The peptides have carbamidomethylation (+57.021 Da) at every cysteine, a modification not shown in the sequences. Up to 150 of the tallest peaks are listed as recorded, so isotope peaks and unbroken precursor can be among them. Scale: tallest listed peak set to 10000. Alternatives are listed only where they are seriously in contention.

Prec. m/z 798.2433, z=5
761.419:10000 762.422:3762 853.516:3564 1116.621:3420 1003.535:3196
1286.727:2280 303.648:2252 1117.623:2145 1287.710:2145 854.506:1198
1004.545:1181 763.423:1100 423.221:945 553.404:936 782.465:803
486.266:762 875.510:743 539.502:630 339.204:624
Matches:
1. KVILVGDGAVGSSYAFALVNQGIAQELGIIEIPQLFEK: 0.60
2. something unlisted: 0.40
Neutral mass: 3986.180 Da
Ion assignments:
- 423.221: y3
- 486.266: internal PQLF
- 553.404: b5
- 761.419: y6
- 762.422: y6 13C
- 763.423: y6 13C2
- 782.465: b8
- 853.516: b9
- 1003.535: y8
- 1004.545: y8 13C
- 1116.621: y9
- 1117.623: y9 13C
- 1286.727: y11

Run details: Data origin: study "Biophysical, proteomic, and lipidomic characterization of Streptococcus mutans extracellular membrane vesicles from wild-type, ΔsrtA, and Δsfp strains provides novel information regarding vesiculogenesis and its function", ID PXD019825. Species of origin: Streptococcus mutans serotype C. Recorded for this sample: material: cytoplasmic membrane; medium: Terleckyj defined medium; genotype: srtA deletion. Enzymatic digestion was performed using trypsin. Measured on Q Exactive HF.